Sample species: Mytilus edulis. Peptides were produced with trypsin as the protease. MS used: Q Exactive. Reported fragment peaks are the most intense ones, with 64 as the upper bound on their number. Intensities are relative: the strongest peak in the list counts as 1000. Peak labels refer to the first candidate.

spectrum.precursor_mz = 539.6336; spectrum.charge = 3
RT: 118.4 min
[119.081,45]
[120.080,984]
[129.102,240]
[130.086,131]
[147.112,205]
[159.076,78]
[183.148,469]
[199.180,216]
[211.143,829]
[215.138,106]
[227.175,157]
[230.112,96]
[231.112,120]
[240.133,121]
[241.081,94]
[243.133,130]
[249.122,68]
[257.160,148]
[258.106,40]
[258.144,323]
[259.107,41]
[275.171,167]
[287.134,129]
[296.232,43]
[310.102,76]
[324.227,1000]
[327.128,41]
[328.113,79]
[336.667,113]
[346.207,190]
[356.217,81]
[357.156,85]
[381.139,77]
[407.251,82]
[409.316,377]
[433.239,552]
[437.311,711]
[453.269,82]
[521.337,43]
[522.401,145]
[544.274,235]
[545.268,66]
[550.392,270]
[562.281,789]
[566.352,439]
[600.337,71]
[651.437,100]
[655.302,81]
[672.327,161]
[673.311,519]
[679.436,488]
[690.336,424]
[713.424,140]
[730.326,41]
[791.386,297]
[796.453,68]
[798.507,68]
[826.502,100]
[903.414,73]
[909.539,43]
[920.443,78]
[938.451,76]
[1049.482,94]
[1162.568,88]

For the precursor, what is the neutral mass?
1615.879 Da = 3 × (m/z − 1.00728).

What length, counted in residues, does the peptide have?
The peptide has 14 residues.

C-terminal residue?
It is lysine (K).

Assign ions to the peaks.
| m/z | ion |
|---|---|
| 120.080 | imm F |
| 129.102 | y1-H2O |
| 130.086 | y1-NH3 |
| 147.112 | y1 |
| 159.076 | int SA |
| 183.148 | a2 |
| 199.180 | int LI-CO |
| 211.143 | b2 |
| 215.138 | int IE-CO |
| 227.175 | int LI |
| 230.112 | int TQ |
| 231.112 | int FT-H2O |
| 243.133 | int IE |
| 249.122 | int FT |
| 257.160 | y2-H2O |
| 258.106 | int QE |
| 258.144 | y2-NH3 |
| 275.171 | y2 |
| 287.134 | int SAQ |
| 296.232 | a3 |
| 324.227 | b3 |
| 336.667 | y6-H2O++ |
| 346.207 | y3 |
| 356.217 | int IIE |
| 409.316 | a4 |
| 433.239 | y4 |
| 437.311 | b4 |
| 522.401 | a5 |
| 544.274 | y5-H2O |
| 550.392 | b5 |
| 562.281 | y5 |
| 566.352 | int PLIIE |
| 651.437 | a6 |
| 672.327 | y6-H2O |
| 673.311 | y6-NH3 |
| 679.436 | b6 |
| 690.336 | y6 |
| 713.424 | int PLIIEF |
| 791.386 | y7 |
| 798.507 | a7 |
| 826.502 | b7 |
| 909.539 | b8-H2O |
| 920.443 | y8-H2O |
| 938.451 | y8 |
| 1049.482 | y9-H2O |
| 1162.568 | y10-H2O |

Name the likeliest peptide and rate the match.
#1 LPLIIEFTQESAQK - 0.99